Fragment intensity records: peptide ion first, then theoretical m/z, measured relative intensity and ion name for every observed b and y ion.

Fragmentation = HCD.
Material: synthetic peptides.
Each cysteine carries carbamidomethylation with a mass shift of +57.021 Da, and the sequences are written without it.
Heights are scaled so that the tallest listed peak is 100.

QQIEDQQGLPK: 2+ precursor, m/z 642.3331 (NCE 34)
1) 147.113,96% = y(1)
2) 244.166,100% = y(2)
3) 257.124,10% = b(2)
4) 357.250,7% = y(3)
5) 414.271,15% = y(4)
6) 670.388,12% = y(6)
7) 785.415,21% = y(7)
8) 914.458,26% = y(8)
9) 1027.542,16% = y(9)

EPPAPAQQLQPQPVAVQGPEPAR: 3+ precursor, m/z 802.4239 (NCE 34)
1) 175.119,17% = y(1)
2) 227.103,2% = b(2)
3) 343.209,12% = y(3)
4) 395.193,2% = b(4)
5) 472.251,1% = y(4)
6) 560.809,6% = y(11)++
7) 569.304,8% = y(5)
8) 626.326,19% = y(6)
9) 673.365,1% = y(13)++
10) 691.341,6% = b(7)
11) 754.384,17% = y(7)
12) 819.400,23% = b(8)
13) 853.453,14% = y(8)
14) 924.490,24% = y(9)
15) 932.484,9% = b(9)
16) 1023.558,5% = y(10)
17) 1060.542,23% = b(10)
18) 1120.611,100% = y(11)
19) 1248.670,2% = y(12)
20) 1285.654,5% = b(12)
21) 1345.722,37% = y(13)
22) 1473.781,2% = y(14)

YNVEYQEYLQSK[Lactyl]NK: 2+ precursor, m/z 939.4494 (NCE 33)
1) 147.113,34% = y(1)
2) 261.156,86% = y(2)
3) 278.114,85% = b(2)
4) 506.225,15% = b(4)
5) 548.304,34% = y(4)
6) 676.362,15% = y(5)
7) 789.446,19% = y(6)
8) 952.510,19% = y(7)
9) 1081.552,33% = y(8)
10) 1202.536,100% = b(9)
11) 1501.717,20% = y(11)

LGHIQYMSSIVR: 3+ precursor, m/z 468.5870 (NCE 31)
1) 171.113,13% = b(2)
2) 175.119,100% = y(1)
3) 194.139,1% = y(3)++
4) 274.187,12% = y(2)
5) 275.161,11% = b(5)++
6) 308.172,19% = b(3)
7) 356.692,2% = b(6)++
8) 387.271,12% = y(3)
9) 421.256,6% = b(4)
10) 465.729,2% = b(8)++
11) 474.303,18% = y(4)
12) 492.253,1% = y(8)++
13) 549.314,28% = b(5)
14) 561.336,78% = y(5)
15) 692.376,18% = y(6)
16) 712.378,28% = b(6)
17) 843.418,3% = b(7)
18) 855.439,1% = y(7)
19) 983.498,1% = y(8)
20) 1096.582,1% = y(9)

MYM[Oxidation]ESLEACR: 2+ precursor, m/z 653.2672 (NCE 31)
1) 175.119,100% = y(1)
2) 295.111,48% = b(2)
3) 324.660,1% = y(5)++
4) 432.698,1% = y(7)++
5) 442.146,31% = b(3)
6) 571.189,9% = b(4)
7) 648.313,4% = y(5)
8) 658.221,6% = b(5)
9) 864.388,2% = y(7)
10) 900.348,2% = b(7)
11) 1011.423,2% = y(8)
12) 1174.487,1% = y(9)

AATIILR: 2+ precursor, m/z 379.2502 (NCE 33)
1) 143.081,26% = b(2)
2) 175.119,83% = y(1)
3) 244.129,9% = b(3)
4) 288.203,24% = y(2)
5) 401.287,100% = y(3)
6) 514.371,55% = y(4)
7) 615.419,60% = y(5)
8) 686.456,13% = y(6)

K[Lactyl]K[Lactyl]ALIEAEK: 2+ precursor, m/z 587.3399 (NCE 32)
1) 147.113,52% = y(1)
2) 276.155,14% = y(2)
3) 293.184,1% = b(4)++
4) 347.193,28% = y(3)
5) 349.726,1% = b(5)++
6) 387.224,2% = y(7)++
7) 401.239,45% = b(2)
8) 449.766,1% = b(7)++
9) 472.277,32% = b(3)
10) 476.235,20% = y(4)
11) 487.282,1% = y(8)++
12) 585.361,21% = b(4)
13) 589.319,19% = y(5)
14) 698.445,10% = b(5)
15) 702.403,28% = y(6)
16) 773.440,100% = y(7)
17) 827.487,10% = b(6)
18) 898.524,4% = b(7)
19) 973.556,33% = y(8)
20) 1027.567,2% = b(8)

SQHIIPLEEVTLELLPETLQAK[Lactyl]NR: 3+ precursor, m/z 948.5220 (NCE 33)
1) 175.119,16% = y(1)
2) 216.098,3% = b(2)
3) 289.162,3% = y(2)
4) 353.157,5% = b(3)
5) 466.241,10% = b(4)
6) 489.278,4% = y(3)
7) 524.277,5% = b(9)++
8) 560.315,6% = y(4)
9) 564.804,10% = y(9)++
10) 573.811,6% = b(10)++
11) 579.325,21% = b(5)
12) 621.346,3% = y(10)++
13) 624.335,10% = b(11)++
14) 688.374,7% = y(5)
15) 745.398,5% = b(13)++
16) 801.458,6% = y(6)
17) 902.505,12% = y(7)
18) 918.504,5% = b(8)
19) 1031.548,5% = y(8)
20) 1047.547,10% = b(9)
21) 1128.601,100% = y(9)
22) 1146.615,5% = b(10)
23) 1241.685,12% = y(10)
24) 1247.663,2% = b(11)
25) 1354.769,4% = y(11)
26) 1483.812,4% = y(12)
27) 1489.790,6% = b(13)
28) 1602.874,3% = b(14)

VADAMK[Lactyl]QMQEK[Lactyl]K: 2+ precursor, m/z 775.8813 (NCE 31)
1) 147.113,47% = y(1)
2) 171.113,46% = b(2)
3) 286.140,100% = b(3)
4) 347.229,49% = y(2)
5) 357.177,36% = b(4)
6) 476.271,42% = y(3)
7) 488.217,8% = b(5)
8) 532.276,10% = y(7)++
9) 597.797,8% = y(8)++
10) 604.330,26% = y(4)
11) 633.315,8% = y(9)++
12) 688.333,7% = b(6)
13) 726.347,5% = y(11)++
14) 735.371,39% = y(5)
15) 816.392,2% = b(7)
16) 863.429,43% = y(6)
17) 947.432,4% = b(8)
18) 1063.545,51% = y(7)
19) 1075.491,1% = b(9)
20) 1194.586,22% = y(8)
21) 1265.623,14% = y(9)
22) 1380.650,19% = y(10)
23) 1451.687,2% = y(11)